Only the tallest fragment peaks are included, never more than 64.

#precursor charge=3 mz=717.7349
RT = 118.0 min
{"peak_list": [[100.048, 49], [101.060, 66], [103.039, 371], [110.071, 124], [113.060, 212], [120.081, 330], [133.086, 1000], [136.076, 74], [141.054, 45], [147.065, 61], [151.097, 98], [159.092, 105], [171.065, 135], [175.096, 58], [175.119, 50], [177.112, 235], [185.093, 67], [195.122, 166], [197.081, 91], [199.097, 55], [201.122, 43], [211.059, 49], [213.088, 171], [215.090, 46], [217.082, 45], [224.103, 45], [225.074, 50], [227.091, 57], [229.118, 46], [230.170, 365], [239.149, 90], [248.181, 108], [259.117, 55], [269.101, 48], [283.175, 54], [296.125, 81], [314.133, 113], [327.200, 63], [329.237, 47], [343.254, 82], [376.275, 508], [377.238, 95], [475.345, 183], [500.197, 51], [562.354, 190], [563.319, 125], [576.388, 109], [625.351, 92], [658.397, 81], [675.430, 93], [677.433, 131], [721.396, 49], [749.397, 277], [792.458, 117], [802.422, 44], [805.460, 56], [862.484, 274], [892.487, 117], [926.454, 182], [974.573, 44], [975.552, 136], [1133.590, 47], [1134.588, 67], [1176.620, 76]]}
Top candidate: [TMT6plex]-FWWLIPDTADTTVK[TMT6plex] (0.99)
Calculated mass: 2150.1818 Da; Mass error: +0.5 ppm; Explained intensity: 38%; Bond coverage: 10 of 13; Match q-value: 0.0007; Taxon: Equus caballus; Termini: one end was not made by the enzyme; Stretches of unproven order: P6-A9
Marked peaks:
- y_1+, 376.275
- y_2+, 475.345
- y_3+, 576.388
- y_4+, 677.433
- y_5+, 792.458
- y_9+, 1176.620
- b_1+, 377.238
- b_2+, 563.319
- b_3+, 749.397
- b_4+, 862.484
- b_5+, 975.552
- a_3+, 721.396
- int(PDT-H2O), 296.125
- int(PDT), 314.133
- int(PDTAD), 500.197
- Imm-F, 120.081
- Imm-W, 159.092
- whole tag, 230.170

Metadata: Organism: Equus caballus. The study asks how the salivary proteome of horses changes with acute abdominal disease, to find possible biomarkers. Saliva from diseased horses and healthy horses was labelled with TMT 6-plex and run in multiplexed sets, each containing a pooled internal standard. Conditions of this sample: material: saliva; mixed conditions: acute abdominal disease and healthy horses with pooled internal standard. Protease used: trypsin. Data were collected on Q Exactive Plus.